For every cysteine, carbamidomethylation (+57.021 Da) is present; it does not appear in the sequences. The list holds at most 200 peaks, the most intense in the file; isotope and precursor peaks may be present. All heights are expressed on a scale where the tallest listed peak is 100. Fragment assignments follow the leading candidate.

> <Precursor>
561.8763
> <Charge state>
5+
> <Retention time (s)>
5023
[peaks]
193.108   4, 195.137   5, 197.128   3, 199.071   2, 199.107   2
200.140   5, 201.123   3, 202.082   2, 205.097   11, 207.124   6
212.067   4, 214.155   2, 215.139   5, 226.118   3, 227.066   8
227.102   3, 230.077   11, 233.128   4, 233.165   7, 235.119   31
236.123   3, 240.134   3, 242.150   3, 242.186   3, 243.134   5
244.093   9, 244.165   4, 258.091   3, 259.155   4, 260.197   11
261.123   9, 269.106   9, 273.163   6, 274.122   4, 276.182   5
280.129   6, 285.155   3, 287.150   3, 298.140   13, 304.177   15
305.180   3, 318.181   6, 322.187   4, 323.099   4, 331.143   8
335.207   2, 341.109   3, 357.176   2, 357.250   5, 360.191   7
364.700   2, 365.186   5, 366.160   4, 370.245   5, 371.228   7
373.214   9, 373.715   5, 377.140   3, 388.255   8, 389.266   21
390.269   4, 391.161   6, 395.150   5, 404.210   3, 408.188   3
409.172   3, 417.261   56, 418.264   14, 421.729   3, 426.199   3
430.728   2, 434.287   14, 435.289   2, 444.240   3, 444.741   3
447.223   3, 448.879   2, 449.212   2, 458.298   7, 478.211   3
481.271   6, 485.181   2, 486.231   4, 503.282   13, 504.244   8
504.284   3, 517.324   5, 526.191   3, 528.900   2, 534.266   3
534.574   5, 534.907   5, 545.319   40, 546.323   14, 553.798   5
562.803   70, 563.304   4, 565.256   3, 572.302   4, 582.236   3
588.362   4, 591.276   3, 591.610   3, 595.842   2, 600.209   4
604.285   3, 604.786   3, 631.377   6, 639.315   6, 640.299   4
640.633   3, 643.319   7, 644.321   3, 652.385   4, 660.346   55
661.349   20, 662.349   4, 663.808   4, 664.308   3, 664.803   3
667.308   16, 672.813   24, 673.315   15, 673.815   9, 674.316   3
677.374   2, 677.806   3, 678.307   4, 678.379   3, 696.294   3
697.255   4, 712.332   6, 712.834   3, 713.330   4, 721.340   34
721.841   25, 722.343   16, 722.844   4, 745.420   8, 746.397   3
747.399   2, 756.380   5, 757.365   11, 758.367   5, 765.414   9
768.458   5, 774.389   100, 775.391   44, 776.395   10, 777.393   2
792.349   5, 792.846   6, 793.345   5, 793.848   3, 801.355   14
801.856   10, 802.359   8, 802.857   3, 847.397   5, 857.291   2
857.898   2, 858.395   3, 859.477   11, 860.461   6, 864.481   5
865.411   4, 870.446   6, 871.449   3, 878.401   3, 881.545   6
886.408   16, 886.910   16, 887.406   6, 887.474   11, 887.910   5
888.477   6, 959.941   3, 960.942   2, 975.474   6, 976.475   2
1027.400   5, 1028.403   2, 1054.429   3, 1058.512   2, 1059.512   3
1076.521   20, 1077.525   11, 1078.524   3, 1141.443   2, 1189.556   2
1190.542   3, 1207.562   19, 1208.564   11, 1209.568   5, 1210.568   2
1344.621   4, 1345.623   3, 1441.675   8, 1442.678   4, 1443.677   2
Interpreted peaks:
internal-DN-CO: 202.082
internal-FG: 205.097
internal-PH-CO: 207.124
internal-IQ-CO: 214.155
internal-DN: 230.077
internal-PH: 235.119
internal-PH+i: 236.123
internal-IQ: 242.150
y2-H2O: 242.186
internal-QD: 244.093
internal-CP: 258.091
y2: 260.197
internal-HM: 269.106
b4(2+): 273.163
internal-IC: 274.122
a2: 276.182
b2-NH3: 287.150
b2: 304.177
b2+i: 305.180
internal-IFG: 318.181
internal-GIC: 331.143
internal-IQD: 357.176
y6-NH3(2+): 364.700
internal-PHM: 366.160
y3-H2O: 370.245
y3-NH3: 371.228
y6(2+): 373.214
y6(2+)+i: 373.715
y3: 388.255
a3: 389.266
a3+i: 390.269
internal-CPH: 395.150
b3: 417.261
b3+i: 418.264
y7(2+): 430.728
b7(2+): 444.240
y11(3+): 448.879
y11(3+)+i: 449.212
internal-FGIC: 478.211
internal-HMTD: 485.181
internal-NKDQ: 486.231
y4: 503.282
internal-FIQD: 504.244
y4+i: 504.284
a4: 517.324
internal-CPHM: 526.191
y13(3+): 534.574
y13(3+)+i: 534.907
b4: 545.319
b4+i: 546.323
internal-PHMTD: 582.236
y15(3+): 591.276
y15(3+)+i: 591.610
y10(2+): 604.285
y10(2+)+i: 604.786
y5: 631.377
y16(3+): 640.299
y16(3+)+i: 640.633
b5-NH3: 643.319
b5-NH3+i: 644.321
b5: 660.346
b5+i: 661.349
b5+2i: 662.349
y11-H2O(2+): 663.808
y11-H2O(2+)+i: 664.308
y11(2+): 672.813
y11(2+)+i: 673.315
y11(2+)+2i: 673.815
y11(2+)+3i: 674.316
y12-H2O(2+): 712.332
y12-H2O(2+)+i: 712.834
y12-H2O(2+)+2i: 713.330
y12(2+): 721.340
y12(2+)+i: 721.841
y12(2+)+2i: 722.343
y12(2+)+3i: 722.844
y6: 745.420
a6: 746.397
a6+i: 747.399
b6-H2O: 756.380
b6-NH3: 757.365
b6-NH3+i: 758.367
b6: 774.389
b6+i: 775.391
b6+2i: 776.395
b6+3i: 777.393
y13-H2O(2+): 792.349
y13-NH3(2+): 792.846
y13-NH3(2+)+i: 793.345
y13-NH3(2+)+2i: 793.848
y13(2+): 801.355
y13(2+)+i: 801.856
y13(2+)+2i: 802.359
y13(2+)+3i: 802.857
y14(2+): 857.898
y14(2+)+i: 858.395
a7: 859.477
b14(2+): 865.411
b7-NH3: 870.446
b7-NH3+i: 871.449
y15(2+): 886.408
y15(2+)+i: 886.910
y15(2+)+2i: 887.406
b7: 887.474
y15(2+)+3i: 887.910
b7+i: 888.477
y16(2+): 959.941
y8: 975.474
y8+i: 976.475
y9-H2O: 1058.512
y9-H2O+i: 1059.512
y9: 1076.521
y9+i: 1077.525
y9+2i: 1078.524
y10-H2O: 1189.556
y10-NH3: 1190.542
y10: 1207.562
y10+i: 1208.564
y10+2i: 1209.568
y10+3i: 1210.568
y11: 1344.621
y11+i: 1345.623
y12: 1441.675
y12+i: 1442.678
y12+2i: 1443.677
Leading candidate: RFIQDNIFGICPHMTDDNKDQLK (near certain)
Mods: only the fixed ones
Elemental formula: C121H189N35O38S2
Theoretical neutral mass: 2804.3374 Da
Precursor mass error: +2.7 ppm
Share of listed intensity explained: 74%
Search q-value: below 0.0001
Observed mass: 2804.345 Da
Residues whose order the peaks leave open: R1-F2, L22-K23

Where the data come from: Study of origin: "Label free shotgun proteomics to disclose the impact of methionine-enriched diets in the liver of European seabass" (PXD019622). Species: Dicentrarchus labrax. Recorded for this sample: material: liver; time: 85 days of feeding. Digestion enzyme: trypsin. MS instrument: Q Exactive.